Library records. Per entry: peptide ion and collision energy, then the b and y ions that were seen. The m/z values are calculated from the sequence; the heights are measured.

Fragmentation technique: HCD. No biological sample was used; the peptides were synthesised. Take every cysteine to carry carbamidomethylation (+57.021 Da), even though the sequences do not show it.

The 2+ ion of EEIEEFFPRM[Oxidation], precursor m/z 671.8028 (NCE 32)
166.0532(30) "y1+"
259.0925(999) "b2+"
322.1544(60) "y2+"
372.1765(270) "b3+"
419.2071(759) "y3+"
501.2191(40) "b4+"
566.2755(460) "y4+"
713.3439(549) "y5+"
842.3865(589) "y6+"
971.4291(569) "y7+"
1084.5132(160) "y8+"

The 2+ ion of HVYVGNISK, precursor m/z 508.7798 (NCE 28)
147.1128(100) "y1+"
234.1448(200) "y2+"
237.1346(549) "b2+"
347.2289(40) "y3+"
392.2110(10) "b7++"
400.1979(70) "b3+"
435.7271(20) "b8++"
461.2718(20) "y4+"
499.2664(70) "b4+"
518.2933(100) "y5+"
556.2878(20) "b5+"
617.3617(110) "y6+"
670.3307(220) "b6+"
780.4250(999) "y7+"
783.4148(120) "b7+"
870.4468(60) "b8+"
879.4935(300) "y8+"

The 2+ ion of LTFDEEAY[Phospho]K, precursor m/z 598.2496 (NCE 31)
147.1128(150) "y1+"
215.1390(390) "b2+"
390.1425(290) "y2+"
461.1796(300) "y3+"
477.2344(70) "b4+"
491.1837(110) "y7++"
541.7075(40) "y8++"
590.2222(150) "y4+"
719.2648(320) "y5+"
735.3196(40) "b6+"
834.2917(679) "y6+"
981.3601(999) "y7+"
1082.4078(380) "y8+"

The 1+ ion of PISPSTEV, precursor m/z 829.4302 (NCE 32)
211.1441(150) "b2+"
247.1288(50) "y2+"
298.1761(320) "b3+"
348.1765(130) "y3+"
395.2289(40) "b4+"
435.2086(50) "y4+"
482.2609(60) "b5+"
532.2613(999) "y5+"
619.2933(360) "y6+"
712.3512(100) "b7+"

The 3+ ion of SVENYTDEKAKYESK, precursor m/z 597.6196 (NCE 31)
147.1128(110) "y1+"
187.1077(539) "b2+"
234.1448(330) "y2+"
316.1503(130) "b3+"
363.1874(60) "y3+"
526.2507(140) "y4+"
549.2773(60) "y9++"
599.8011(30) "y10++"
654.3457(70) "y5+"
681.3328(20) "y11++"
725.3828(120) "y6+"
738.3542(609) "y12++"
802.8755(999) "y13++"
852.4098(20) "y14++"
1097.5474(20) "y9+"

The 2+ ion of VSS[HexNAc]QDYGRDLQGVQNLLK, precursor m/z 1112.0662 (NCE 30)
147.1128(330) "y1+"
187.1077(60) "b2+"
260.1969(569) "y2+"
373.2809(340) "y3+"
487.3239(400) "y4+"
615.3824(480) "y5+"
714.4509(70) "y6+"
752.4175(999) "y13++"
771.4723(519) "y7+"
809.9310(70) "y14++"
873.9603(70) "y15++"
899.5309(120) "y8+"
982.4714(70) "b16++"
1012.6149(300) "y9+"
1019.0160(110) "y16++"
1062.5320(90) "y17++"
1096.4906(50) "b8+"
1127.6418(110) "y10+"
1211.5175(210) "b9+"
1324.6016(90) "b10+"
1340.7645(150) "y12+"
1452.6602(170) "b11+"
1503.8278(290) "y13+"
1509.6816(30) "b12+"
1608.7500(170) "b13+"
1618.8547(30) "y14+"
1736.8086(80) "b14+"
1746.9133(30) "y15+"
1850.8516(60) "b15+"